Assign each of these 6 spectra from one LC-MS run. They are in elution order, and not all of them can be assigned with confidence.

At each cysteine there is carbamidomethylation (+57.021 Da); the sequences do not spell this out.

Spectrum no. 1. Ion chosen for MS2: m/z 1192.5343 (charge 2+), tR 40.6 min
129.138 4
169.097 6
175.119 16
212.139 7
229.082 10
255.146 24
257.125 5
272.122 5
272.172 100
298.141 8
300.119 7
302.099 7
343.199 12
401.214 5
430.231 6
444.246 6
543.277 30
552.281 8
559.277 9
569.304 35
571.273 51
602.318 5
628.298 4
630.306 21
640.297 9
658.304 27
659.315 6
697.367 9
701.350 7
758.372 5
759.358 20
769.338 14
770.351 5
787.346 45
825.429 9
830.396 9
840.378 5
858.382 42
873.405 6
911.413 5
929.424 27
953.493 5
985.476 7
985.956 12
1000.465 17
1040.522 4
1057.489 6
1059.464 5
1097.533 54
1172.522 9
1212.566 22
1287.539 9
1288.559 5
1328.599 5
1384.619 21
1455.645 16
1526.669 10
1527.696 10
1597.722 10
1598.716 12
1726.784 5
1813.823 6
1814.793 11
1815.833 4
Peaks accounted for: 175.119 (y1 +R) | 272.172 (y2 +P) | 401.214 (y3 +E) | 569.304 (y5 +PA) | 697.367 (y6 +Q) | 825.429 (y7 +Q) | 953.493 (y8 +Q) | 1040.522 (y9 +S) | 1097.533 (y10 +G) | 1212.566 (y11 +D) | 1384.619 (y13 +GD) | 1455.645 (y14 +A) | 1526.669 (y15 +A) | 1597.722 (y16 +A) | 1726.784 (y17 +E) | 1813.823 (y18 +S) | 571.273 (b5) | 658.304 (b6 +S) | 787.346 (b7 +E) | 858.382 (b8 +A) | 929.424 (b9 +A) | 1000.465 (b10 +A) | 1057.489 (b11 +G) | 1172.522 (b12 +D) | 1287.539 (b13 +D) | 255.146 (y2-NH3) | 552.281 (y5-NH3) | 640.297 (b6-H2O) | 769.338 (b7-H2O) | 840.378 (b8-H2O) | 911.413 (b9-H2O) | 543.277 (a5) | 630.306 (a6) | 759.358 (a7) | 830.396 (a8) | 169.097 (int PA) | 257.125 (int QQ) | 298.141 (int PAE) | 302.099 (int DAD) | 1598.716 (y16 isotope)
What it could be:
1. ADADK(but)SEAAAGDDGSQQQPAEPR (confidence 65%)

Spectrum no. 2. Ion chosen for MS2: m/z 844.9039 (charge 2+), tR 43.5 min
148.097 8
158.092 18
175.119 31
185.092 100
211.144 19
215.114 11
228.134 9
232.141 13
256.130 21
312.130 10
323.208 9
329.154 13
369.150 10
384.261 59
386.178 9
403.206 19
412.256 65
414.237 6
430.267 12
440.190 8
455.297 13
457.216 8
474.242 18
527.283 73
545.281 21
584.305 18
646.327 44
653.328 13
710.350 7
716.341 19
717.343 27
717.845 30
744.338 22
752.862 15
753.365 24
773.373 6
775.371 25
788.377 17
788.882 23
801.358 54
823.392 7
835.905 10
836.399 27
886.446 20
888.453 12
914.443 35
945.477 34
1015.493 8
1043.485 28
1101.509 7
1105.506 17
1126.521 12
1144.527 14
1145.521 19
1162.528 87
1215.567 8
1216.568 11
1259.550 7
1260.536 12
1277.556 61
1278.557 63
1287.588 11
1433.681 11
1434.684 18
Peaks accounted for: no assignments
What it could be: unidentified

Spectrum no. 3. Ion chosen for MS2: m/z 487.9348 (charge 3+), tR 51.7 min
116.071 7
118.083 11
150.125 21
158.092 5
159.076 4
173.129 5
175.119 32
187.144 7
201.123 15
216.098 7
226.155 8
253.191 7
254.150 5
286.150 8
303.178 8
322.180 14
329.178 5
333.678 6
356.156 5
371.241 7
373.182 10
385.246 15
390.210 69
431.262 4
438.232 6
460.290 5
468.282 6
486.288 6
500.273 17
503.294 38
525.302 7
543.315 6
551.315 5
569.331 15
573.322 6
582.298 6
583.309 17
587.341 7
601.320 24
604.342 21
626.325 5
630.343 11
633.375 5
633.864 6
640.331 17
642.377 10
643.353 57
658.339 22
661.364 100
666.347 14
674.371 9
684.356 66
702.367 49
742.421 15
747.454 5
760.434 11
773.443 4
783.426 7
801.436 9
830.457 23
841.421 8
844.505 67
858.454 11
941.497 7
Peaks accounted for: 175.119 (y1 +R) | 303.178 (y2 +Q) | 390.210 (y3 +S) | 503.294 (y4 +L) | 604.342 (y5 +T) | 661.364 (y6 +G) | 760.434 (y7 +V) | 385.246 (b3 +DIK(me2)) | 500.273 (b4 +D) | 601.320 (b5 +T) | 702.367 (b6 +T) | 801.436 (b7 +V) | 858.454 (b8 +G) | 158.092 (y1-NH3) | 286.150 (y2-NH3) | 373.182 (y3-NH3) | 643.353 (y6-H2O) | 322.180 (y6-H2O++) | 742.421 (y7-H2O) | 583.309 (b5-H2O) | 684.356 (b6-H2O) | 783.426 (b7-H2O) | 941.497 (b9-H2O) | 201.123 (a2) | 573.322 (a5) | 674.371 (a6) | 773.443 (a7) | 830.457 (a8) | 159.076 (int GT) | 216.098 (int SQ)
What it could be:
1. DIK(me2)DTTVGTLSQR (confidence 85%)
PTMs: dimethylation on K3
Bonds covered: 10 of 12
Source protein: 26S proteasome non-ATPase regulatory subunit 7 (Psmd7, P26516)
Taxon: Mus musculus

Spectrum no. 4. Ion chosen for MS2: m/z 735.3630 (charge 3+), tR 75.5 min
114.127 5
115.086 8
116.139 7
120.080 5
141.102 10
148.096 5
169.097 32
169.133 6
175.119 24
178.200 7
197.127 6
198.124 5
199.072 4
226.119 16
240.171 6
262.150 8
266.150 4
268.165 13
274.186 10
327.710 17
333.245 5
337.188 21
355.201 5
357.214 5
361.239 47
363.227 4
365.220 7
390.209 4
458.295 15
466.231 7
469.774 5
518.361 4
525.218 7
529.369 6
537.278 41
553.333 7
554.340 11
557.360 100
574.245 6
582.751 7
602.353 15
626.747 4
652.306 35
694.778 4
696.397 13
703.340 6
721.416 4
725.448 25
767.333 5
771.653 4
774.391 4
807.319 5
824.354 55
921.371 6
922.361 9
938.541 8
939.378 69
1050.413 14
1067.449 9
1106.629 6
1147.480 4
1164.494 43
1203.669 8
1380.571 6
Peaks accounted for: 175.119 (y1 +R) | 262.150 (y2 +S) | 390.209 (y3 +Q) | 537.278 (y4 +F) | 652.306 (y5 +D) | 767.333 (y6 +D) | 824.354 (y7 +G) | 939.378 (y8 +D) | 1067.449 (y9 +Q) | 1164.494 (y10 +P) | 582.751 (y10++) | 1380.571 (y12 +SE) | 361.239 (b4) | 458.295 (b5 +P) | 557.360 (b6 +V) | 725.448 (b8 +PA) | 921.371 (y8-H2O) | 922.361 (y8-NH3) | 1050.413 (y9-NH3) | 525.218 (y9-H2O++) | 333.245 (a4) | 529.369 (a6) | 141.102 (int AP-CO) | 169.097 (int AP) | 169.133 (int PV-CO) | 197.127 (int PV) | 198.124 (int PQ-CO) | 226.119 (int PQ) | 268.165 (int APV) | 355.201 (int PAVS) | 365.220 (int APVP) | 120.080 (imm. F)
What it could be:
1. (me2+4)-VTGAPVPAVSEPQDGDDFQSR (confidence 90%)
PTMs: a deuterated dimethyl label on the N-terminus
Bonds covered: 15 of 20
Source protein: Small ribosomal subunit protein uS2m (Mrps2, Q924T2)
Taxon: Mus musculus

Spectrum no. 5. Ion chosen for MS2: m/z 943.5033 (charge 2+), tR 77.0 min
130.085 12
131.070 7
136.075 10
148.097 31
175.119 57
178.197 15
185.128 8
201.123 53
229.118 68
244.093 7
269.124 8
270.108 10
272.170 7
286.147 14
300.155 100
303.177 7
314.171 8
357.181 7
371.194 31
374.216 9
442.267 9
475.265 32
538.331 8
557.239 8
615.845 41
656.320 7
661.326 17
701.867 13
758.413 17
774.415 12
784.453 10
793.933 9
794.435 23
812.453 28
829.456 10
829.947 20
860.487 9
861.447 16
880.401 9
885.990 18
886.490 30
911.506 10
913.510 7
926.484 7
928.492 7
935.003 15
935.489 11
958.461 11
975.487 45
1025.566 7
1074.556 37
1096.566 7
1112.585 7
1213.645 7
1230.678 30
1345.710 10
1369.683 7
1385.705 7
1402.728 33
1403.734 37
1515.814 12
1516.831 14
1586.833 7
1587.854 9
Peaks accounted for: 175.119 (y1 +R) | 303.177 (y2 +Q) | 374.216 (y3 +A) | 475.265 (y4 +T) | 661.326 (y6 +GE) | 774.415 (y7 +L) | 861.447 (y8 +S) | 975.487 (y9 +N) | 1074.556 (y10 +V) | 1230.678 (y11 +K(me2)) | 615.845 (y11++) | 1345.710 (y12 +D) | 1402.728 (y13 +G) | 701.867 (y13++) | 1515.814 (y14 +L) | 758.413 (y14++) | 1586.833 (y15 +A) | 793.933 (y15++) | 829.456 (y16++ +A) | 885.990 (y17++ +L) | 229.118 (b2 +DL) | 300.155 (b3 +A) | 371.194 (b4 +A) | 656.320 (b7 +LGD) | 812.453 (b8 +K(me2)) | 1025.566 (b10 +VN) | 1112.585 (b11 +S) | 286.147 (y2-NH3) | 958.461 (y9-NH3) | 1213.645 (y11-NH3) | 1385.705 (y13-NH3) | 794.435 (b8-H2O) | 201.123 (a2) | 784.453 (a8) | 185.128 (int LA) | 442.267 (int LGDK(me2)) | 886.490 (y17++ isotope) | 1403.734 (y13 isotope)
What it could be:
1. DLAALGDK(me2)VNSLGETAQR (confidence 90%)
PTMs: dimethylation on K8
Bonds covered: 16 of 17
Source protein: Spectrin alpha chain, non-erythrocytic 1 (Sptan1, P16546)
Taxon: Mus musculus

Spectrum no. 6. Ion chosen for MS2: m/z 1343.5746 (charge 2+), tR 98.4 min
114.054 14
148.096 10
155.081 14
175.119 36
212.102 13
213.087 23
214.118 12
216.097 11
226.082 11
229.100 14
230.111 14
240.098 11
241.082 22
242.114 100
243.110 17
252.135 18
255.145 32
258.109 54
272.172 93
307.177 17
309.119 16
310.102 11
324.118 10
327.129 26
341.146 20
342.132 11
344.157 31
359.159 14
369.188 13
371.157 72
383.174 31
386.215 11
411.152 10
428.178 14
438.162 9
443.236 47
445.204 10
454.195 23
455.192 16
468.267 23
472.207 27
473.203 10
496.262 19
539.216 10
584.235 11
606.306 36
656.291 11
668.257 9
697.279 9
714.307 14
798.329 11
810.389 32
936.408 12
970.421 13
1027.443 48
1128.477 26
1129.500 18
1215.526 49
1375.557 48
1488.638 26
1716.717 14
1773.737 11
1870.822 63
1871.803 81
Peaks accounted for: 175.119 (y1 +R) | 272.172 (y2 +P) | 386.215 (y3 +N) | 443.236 (y4 +G) | 606.306 (y5 +Y) | 810.389 (y7 +GF) | 1027.443 (y9 +GC) | 1128.477 (y10 +T) | 1215.526 (y11 +S) | 1375.557 (y12 +C) | 1488.638 (y13 +L) | 1773.737 (y16 +GPM) | 1870.822 (y17 +P) | 243.110 (b2 +(carb)-AQ) | 473.203 (b4 +ET) | 970.421 (b9) | 1716.717 (b16) | 255.145 (y2-NH3) | 369.188 (y3-NH3) | 226.082 (b2-NH3) | 455.192 (b4-H2O) | 697.279 (b6-H2O) | 798.329 (b7-H2O) | 344.157 (a3) | 445.204 (a4) | 155.081 (int PG) | 212.102 (int NP) | 216.097 (int TN) | 229.100 (int PM) | 230.111 (int QT) | 240.098 (int QE-H2O) | 252.135 (int PGP) | 258.109 (int QE) | 341.146 (int QET-H2O) | 359.159 (int QET) | 383.174 (int PGPM) | 496.262 (int PGPML) | 656.291 (int PGPMLC)
What it could be:
1. (carb)-AQETNQTPGPMLCSTGCGFYGNPR (confidence 65%)

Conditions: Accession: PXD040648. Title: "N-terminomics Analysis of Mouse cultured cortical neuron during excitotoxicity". Organism of origin: Mus musculus. Experimental condition: strain: C57BL/6; material: primary cortical neurons (embryonic, 7 days in vitro); medium: neurobasal medium with B27; extract: N-terminal peptide enrichment (TAILS); fraction: fraction 1. Digest: trypsin. The instrument in this experiment was LTQ Orbitrap; ions were fragmented by HCD.